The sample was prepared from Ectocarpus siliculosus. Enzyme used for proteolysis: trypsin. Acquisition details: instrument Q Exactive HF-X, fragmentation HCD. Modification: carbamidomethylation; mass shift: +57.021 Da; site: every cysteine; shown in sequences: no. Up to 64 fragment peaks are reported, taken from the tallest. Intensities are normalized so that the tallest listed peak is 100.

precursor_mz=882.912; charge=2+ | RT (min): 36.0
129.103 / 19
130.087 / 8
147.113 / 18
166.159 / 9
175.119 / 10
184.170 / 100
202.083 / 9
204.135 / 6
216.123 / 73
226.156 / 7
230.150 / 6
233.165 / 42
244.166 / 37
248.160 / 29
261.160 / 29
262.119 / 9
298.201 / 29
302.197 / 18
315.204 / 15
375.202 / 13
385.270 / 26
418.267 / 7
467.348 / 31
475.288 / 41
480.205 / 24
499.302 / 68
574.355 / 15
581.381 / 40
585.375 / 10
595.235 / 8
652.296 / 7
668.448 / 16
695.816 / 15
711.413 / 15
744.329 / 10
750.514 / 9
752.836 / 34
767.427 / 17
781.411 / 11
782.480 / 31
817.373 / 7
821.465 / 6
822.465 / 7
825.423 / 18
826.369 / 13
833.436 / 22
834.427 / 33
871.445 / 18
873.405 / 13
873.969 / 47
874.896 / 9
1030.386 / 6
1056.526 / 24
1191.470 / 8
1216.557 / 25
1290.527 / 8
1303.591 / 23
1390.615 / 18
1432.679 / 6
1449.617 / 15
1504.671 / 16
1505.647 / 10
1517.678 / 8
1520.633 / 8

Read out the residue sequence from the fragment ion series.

Precursor m/z = 882.912, charge = 2+, neutral mass = 1763.809 Da.

y series, read from the C-terminus, beginning at water plus a proton (19.018):
y1 147.113: +128.095 = K
y2 248.160: +101.047 = T
y4 418.267: +170.107 = a gap (could be A + V, or G + L/I, in either order)
y5 475.288: +57.021 = G
y6 574.355: +99.067 = V
y7 711.413: +137.058 = H
y8 871.445: +160.032 = C(+57.02)
y10 1056.526: +185.081 = a gap (could be A + N, or G + Q, in either order)
y11 1216.557: +160.031 = C(+57.02)
y12 1303.591: +87.034 = S
y13 1390.615: +87.024 = S
y14 1504.671: +114.056 = N
What remains between the final y ion and the whole peptide (MH+)? 260.15 = a gap (could be F + L/I, in either order)

The b series goes from the N-terminus, and its starting value is a proton (1.007):
b2 261.160: +260.153 = a gap (could be F + L/I, in either order)
b3 375.202: +114.042 = N
b ion 1191.470: +816.268 = an unread stretch
b ion 1290.527: +99.057 = V

These steps get as far as <gap 260.153>NSSC<gap 185.081>CHVG<gap 170.107>TK, leaving the gaps open.

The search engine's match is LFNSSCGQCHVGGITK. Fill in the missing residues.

260.153: LF, 260.152 by calculation
185.081: GQ, 185.080 by calculation
170.107: GI, 170.106 by calculation
Whole peptide: calculated 1763.808 Da, measured 1763.809.

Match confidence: 0.99
What each peak is: 147.113 -> y1+, 248.160 -> y2+, 418.267 -> y4+, 475.288 -> y5+, 574.355 -> y6+, 711.413 -> y7+, 871.445 -> y8+, 1056.526 -> y10+, 1216.557 -> y11+, 1303.591 -> y12+, 652.296 -> y12++, 1390.615 -> y13+, 695.816 -> y13++, 1504.671 -> y14+, 752.836 -> y14++, 826.369 -> y15++, 261.160 -> b2+, 375.202 -> b3+, 1191.470 -> b10+, 1290.527 -> b11+, 1517.678 -> b14+, 129.103 -> y1-H2O+, 130.087 -> y1-NH3+, 230.150 -> y2-H2O+, 744.329 -> y14-NH3++, 817.373 -> y15-H2O++, 233.165 -> a2+